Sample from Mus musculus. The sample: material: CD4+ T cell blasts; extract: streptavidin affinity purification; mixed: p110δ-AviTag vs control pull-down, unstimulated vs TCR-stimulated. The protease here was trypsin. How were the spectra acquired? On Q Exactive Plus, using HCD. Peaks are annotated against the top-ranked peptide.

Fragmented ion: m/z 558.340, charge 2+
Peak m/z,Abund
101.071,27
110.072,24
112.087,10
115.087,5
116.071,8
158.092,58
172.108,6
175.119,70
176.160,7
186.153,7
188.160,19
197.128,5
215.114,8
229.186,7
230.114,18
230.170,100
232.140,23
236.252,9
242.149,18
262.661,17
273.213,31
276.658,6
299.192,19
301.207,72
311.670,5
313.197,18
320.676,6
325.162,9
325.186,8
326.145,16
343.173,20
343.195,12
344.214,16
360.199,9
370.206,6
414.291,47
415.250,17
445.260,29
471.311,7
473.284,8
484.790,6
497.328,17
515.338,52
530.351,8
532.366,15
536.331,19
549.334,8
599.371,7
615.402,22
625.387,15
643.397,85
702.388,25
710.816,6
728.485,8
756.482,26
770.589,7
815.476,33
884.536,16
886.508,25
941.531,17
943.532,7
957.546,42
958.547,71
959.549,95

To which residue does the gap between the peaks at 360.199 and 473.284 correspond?
The peaks are 113.085 apart, matching leucine or isoleucine (L/I) with residue mass 113.084.

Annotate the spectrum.
y1 at 175.119, y2 at 232.140, y3 at 360.199, y4 at 473.284, y6 at 702.388, y7 at 815.476, b1 at 301.207, b2 at 414.291, b3 at 515.338, b4 at 643.397, b5 at 756.482, b6 at 884.536, y1-NH3 at 158.092, y2-NH3 at 215.114, y3-NH3 at 343.173, b3-H2O at 497.328, b4-H2O at 625.387, a1 at 273.213, a4 at 615.402, a5 at 728.485, precursor-H2O²⁺ at 549.334, int. TQ at 230.114, int. QI at 242.149, int. LTQ-H2O at 325.186, int. LTQ at 343.195, int. QIQ at 370.206, imm Q at 101.071, imm R-NH3 at 112.087, cleaved tag at 230.170

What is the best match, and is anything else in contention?
(+229.16)-ALTQIQGR [very high]

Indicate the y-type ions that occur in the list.
y1, y2, y3, y4, y6 and y7.

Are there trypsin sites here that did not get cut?
It has none.

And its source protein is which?
MKI67 FHA domain-interacting nucleolar phosphoprotein (Nifk, Q91VE6), residues 25 to 32.

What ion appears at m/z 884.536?
m/z 884.536, ion b6, the first 6 residues (ALTQIQ), charge 1+.